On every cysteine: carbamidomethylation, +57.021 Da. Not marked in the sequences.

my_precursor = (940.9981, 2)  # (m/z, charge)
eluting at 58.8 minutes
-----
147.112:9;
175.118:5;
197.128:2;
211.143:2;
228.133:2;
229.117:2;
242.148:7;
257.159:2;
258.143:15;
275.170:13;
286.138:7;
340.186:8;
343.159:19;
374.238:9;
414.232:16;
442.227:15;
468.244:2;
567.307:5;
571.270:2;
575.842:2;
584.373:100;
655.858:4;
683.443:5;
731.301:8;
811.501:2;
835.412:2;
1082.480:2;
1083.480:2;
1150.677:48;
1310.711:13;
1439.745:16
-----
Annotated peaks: 147.112 -> y(1) +K | 275.170 -> y(2) +Q | 374.238 -> y(3) +V | 584.373 -> y(5) +PL | 683.443 -> y(6) +V | 811.501 -> y(7) +Q | 1150.677 -> y(10) +PLE | 575.842 -> y(10)++ | 1310.711 -> y(11) +C | 655.858 -> y(11)++ | 1439.745 -> y(12) +E | 286.138 -> b(3) +GDL | 343.159 -> b(4) +G | 442.227 -> b(5) +V | 571.270 -> b(6) +E | 731.301 -> b(7) +C | 257.159 -> y(2)-H2O | 258.143 -> a(3) | 414.232 -> a(5) | 197.128 -> int(VP) | 211.143 -> int(PL) | 228.133 -> int(QV) | 229.117 -> int(DL) | 340.186 -> int(PLE) | 468.244 -> int(PLEQ) | 567.307 -> int(PLEQV)
Candidate peptides:
1) GDLGVECPLEQVPLVQK [0.99]
Elemental formula: C82H137N21O27S | Calculated mass: 1879.9713 Da | Precursor error: +5.5 ppm | Neutral mass: 1879.982 Da

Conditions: Sample conditions: organism: Homo sapiens; material: dental calculus (ancient). Protease: trypsin. Mass spectrometer: Q Exactive HF.